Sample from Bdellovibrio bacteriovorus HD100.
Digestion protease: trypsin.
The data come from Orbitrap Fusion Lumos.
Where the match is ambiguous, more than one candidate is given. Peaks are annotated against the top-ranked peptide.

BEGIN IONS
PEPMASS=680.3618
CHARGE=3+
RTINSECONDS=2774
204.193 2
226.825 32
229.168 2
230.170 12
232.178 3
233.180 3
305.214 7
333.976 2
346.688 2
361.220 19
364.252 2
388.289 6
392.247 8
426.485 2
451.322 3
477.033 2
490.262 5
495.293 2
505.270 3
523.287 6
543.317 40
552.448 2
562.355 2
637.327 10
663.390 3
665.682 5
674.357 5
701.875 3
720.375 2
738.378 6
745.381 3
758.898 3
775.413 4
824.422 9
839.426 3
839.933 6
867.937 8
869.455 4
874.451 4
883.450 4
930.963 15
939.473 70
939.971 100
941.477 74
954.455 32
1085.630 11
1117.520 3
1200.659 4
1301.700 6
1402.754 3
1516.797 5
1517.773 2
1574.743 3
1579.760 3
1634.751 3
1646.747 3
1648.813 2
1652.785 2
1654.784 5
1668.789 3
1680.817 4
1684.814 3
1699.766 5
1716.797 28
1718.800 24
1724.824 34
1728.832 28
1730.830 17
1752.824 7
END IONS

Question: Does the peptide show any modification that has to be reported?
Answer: Yes, report a TMTpro tag on the N-terminus and a TMTpro tag on K8.

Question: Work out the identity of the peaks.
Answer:
* 361.220 = y3 +SVR
* 490.262 = y4 +E
* 1085.630 = y6 +YK(+304.21)
* 543.317 = y6^2+
* 1200.659 = y7 +D
* 1301.700 = y8 +T
* 1402.754 = y9 +T
* 701.875 = y9^2+
* 1516.797 = y10 +N
* 758.898 = y10^2+
* 824.422 = y11^2+ +M
* 392.247 = b1 +(+304.21)-S
* 523.287 = b2 +M
* 637.327 = b3 +N
* 738.378 = b4 +T
* 839.426 = b5 +T
* 954.455 = b6 +D
* 1117.520 = b7 +Y
* 775.413 = b8^2+ +K(+304.21)
* 839.933 = b9^2+ +E
* 883.450 = b10^2+ +S
* 720.375 = b4-18
* 874.451 = b10-18^2+
* 364.252 = a1
* 495.293 = a2
* 674.357 = precursor-18^3+
* 305.214 = cleaved tag

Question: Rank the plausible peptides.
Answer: (+304.21)-SMNTTDYK(+304.21)ESVR (confidence 0.99)

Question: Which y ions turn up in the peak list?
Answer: y3, y4, y6, y7, y8, y9, y10 and y11.

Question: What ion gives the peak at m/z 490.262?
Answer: For m/z 490.262, the assignment is y4: the last 4 residues (ESVR), charge 1+.

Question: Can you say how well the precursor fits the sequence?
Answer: The m/z calculates to 680.3623, so the error is -0.7 ppm.

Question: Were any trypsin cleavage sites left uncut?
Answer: Total missed: 1 (after K8).